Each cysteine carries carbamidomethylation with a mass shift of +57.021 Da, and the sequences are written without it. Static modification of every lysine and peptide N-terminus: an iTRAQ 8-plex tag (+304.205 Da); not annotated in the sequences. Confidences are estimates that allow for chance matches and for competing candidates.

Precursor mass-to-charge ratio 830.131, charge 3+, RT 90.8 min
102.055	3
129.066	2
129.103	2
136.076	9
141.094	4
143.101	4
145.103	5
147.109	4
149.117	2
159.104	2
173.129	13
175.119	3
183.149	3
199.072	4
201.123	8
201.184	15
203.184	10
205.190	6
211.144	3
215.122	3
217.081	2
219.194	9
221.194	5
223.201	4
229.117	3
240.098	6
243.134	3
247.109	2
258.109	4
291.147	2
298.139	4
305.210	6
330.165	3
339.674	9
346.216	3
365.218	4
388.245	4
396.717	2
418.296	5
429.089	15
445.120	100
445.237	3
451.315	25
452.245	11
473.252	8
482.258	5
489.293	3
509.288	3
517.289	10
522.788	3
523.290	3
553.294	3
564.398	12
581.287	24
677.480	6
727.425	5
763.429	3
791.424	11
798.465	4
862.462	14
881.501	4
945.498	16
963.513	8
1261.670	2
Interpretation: M[Oxidation]EPLATVESLEQYLLK
P(correct): 99%
Modifications: oxidation on M1
Assigned peaks: 451.315 is y1; 564.398 is y2; 677.480 is y3; 763.429 is y10 2+; 452.245 is b1; 581.287 is b2; 791.424 is b4; 862.462 is b5; 963.513 is b6; 517.289 is b2-CH4SO; 727.425 is b4-CH4SO; 798.465 is b5-CH4SO; 945.498 is b6-H2O; 553.294 is a2; 330.165 is internal TVE; 102.055 is immonium E; 136.076 is immonium Y; 305.210 is whole tag

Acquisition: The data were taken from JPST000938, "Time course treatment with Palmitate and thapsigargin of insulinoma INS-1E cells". Sample species: Rattus rattus. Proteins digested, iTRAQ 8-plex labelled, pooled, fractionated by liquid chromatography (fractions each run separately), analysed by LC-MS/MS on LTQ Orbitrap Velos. The peptides result from digestion with trypsin. Recorded with HCD fragmentation (instrument: LTQ Orbitrap Velos).